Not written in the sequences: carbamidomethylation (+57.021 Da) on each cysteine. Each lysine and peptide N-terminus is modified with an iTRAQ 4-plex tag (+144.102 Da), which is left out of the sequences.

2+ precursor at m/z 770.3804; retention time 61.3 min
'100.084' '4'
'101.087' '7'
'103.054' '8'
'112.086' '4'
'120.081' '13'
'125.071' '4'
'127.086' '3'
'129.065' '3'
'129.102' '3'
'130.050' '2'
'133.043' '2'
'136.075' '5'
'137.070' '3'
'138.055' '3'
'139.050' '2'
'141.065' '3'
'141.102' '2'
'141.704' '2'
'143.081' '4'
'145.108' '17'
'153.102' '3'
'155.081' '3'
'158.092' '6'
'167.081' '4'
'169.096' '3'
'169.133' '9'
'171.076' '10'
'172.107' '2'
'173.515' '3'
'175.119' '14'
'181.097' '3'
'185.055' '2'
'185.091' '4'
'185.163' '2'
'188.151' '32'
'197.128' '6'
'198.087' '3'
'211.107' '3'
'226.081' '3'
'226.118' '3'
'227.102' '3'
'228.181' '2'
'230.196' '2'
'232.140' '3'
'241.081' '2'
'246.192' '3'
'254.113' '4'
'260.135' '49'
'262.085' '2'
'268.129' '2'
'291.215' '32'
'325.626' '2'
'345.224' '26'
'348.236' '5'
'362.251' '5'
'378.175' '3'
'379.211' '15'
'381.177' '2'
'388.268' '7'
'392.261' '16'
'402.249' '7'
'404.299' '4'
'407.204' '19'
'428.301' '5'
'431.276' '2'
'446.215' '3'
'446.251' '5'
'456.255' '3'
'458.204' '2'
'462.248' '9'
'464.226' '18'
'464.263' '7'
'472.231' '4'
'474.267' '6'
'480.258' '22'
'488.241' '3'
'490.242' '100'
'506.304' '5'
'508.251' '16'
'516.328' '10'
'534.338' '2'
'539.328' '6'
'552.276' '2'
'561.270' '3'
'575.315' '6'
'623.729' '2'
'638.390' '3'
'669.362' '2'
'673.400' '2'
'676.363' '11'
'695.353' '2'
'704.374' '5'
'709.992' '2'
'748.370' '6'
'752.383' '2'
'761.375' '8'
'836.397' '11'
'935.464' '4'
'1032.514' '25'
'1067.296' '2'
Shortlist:
- DFTPVCTTELGR - 99%
PTMs: only the fixed ones
Theoretical neutral mass: 1538.7521 Da
Bond coverage: 11 of 11
Source protein: Peroxiredoxin-6 (PRDX6, P30041)
Position in protein: 42-53
Species: Homo sapiens
Measured neutral mass: 1538.746 Da
Order not fixed by the main ion series: none
Assigned peaks: 112.086 -> imm. R-NH3 | 120.081 -> imm. F | 133.043 -> imm. C(cam) | 145.108 -> cleaved tag | 158.092 -> y1-NH3 | 169.133 -> internal PV-CO | 175.119 -> y1 | 197.128 -> internal PV | 232.140 -> y2 | 260.135 -> b1 | 262.085 -> internal CT | 345.224 -> y3 | 379.211 -> a2 | 407.204 -> b2 | 456.255 -> y4-H2O | 458.204 -> internal TPVC | 474.267 -> y4 | 480.258 -> a3 | 490.242 -> b3-H2O | 508.251 -> b3 | 575.315 -> y5 | 676.363 -> y6 | 704.374 -> b5 | 761.375 -> p-H2O 2+ | 836.397 -> y7 | 935.464 -> y8 | 1032.514 -> y9

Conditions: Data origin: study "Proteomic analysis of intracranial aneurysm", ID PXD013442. Organism(s): Homo sapiens. Recorded for this sample: material: brain vessel tissue; groups in itraq mix: control and three intracranial aneurysm subgroups (pooled). Protein digestion was performed with trypsin. How were the spectra acquired? On LTQ Orbitrap, using HCD.